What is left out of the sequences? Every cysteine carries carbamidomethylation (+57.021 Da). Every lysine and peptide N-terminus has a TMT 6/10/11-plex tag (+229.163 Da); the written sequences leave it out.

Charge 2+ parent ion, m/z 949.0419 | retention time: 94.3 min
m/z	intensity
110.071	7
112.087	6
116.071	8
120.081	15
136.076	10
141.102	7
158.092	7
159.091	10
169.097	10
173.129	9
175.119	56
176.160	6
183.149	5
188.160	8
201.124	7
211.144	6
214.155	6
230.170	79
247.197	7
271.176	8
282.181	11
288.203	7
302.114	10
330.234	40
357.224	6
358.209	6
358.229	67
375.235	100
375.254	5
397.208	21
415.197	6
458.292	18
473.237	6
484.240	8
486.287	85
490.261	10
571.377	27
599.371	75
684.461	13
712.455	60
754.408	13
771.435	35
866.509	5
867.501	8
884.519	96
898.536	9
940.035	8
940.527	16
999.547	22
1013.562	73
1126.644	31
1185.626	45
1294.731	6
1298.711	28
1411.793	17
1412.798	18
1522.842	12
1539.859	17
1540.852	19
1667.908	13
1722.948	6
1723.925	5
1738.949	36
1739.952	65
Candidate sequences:
- QQLIWDLPALDSLR (prob. 99%)
Elemental formula: C84[13C]4H142N21[15N]O24 | Mass error: +1.1 ppm | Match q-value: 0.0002 | Stretches of unproven order: P8-A9
Marked peaks: 112.087 R-NH3 immonium, 141.102 PA-CO internal, 158.092 y1-NH3, 159.091 W immonium, 169.097 PA internal, 173.129 SL-CO internal, 175.119 y1, 183.149 LP-CO internal, 201.124 SL internal, 211.144 LP internal, 230.170 intact tag, 271.176 y2-NH3, 282.181 LPA internal, 288.203 y2, 302.114 WD internal, 330.234 a1, 357.224 y3-H2O, 358.209 y3-NH3, 358.229 b1, 375.235 y3, 397.208 DLPA internal, 415.197 IWD internal, 458.292 a2, 473.237 y4-NH3, 484.240 PALDS internal, 486.287 b2, 490.261 y4, 571.377 a3, 599.371 b3, 684.461 a4, 712.455 b4, 754.408 y7-NH3, 771.435 y7, 866.509 y8-H2O, 867.501 y8-NH3, 884.519 y8, 898.536 b5, 940.035 prec-H2O^2, 940.527 prec-NH3^2, 999.547 y9, 1013.562 b6, 1126.644 b7, 1185.626 y10, 1294.731 b9, 1298.711 y11, 1411.793 y12, 1412.798 y12 iso1, 1522.842 b11, 1539.859 y13, 1540.852 y13 iso1, 1722.948 b13, 1723.925 b13 iso1

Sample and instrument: Sample species: Synechococcus elongatus PCC 7942 = FACHB-805. Recorded for this sample: strain: PCC 7942; time: dawn; extract: soluble supernatant fraction. The protease here was trypsin. Peptides were fragmented with HCD and the spectra were recorded on Orbitrap Fusion Lumos.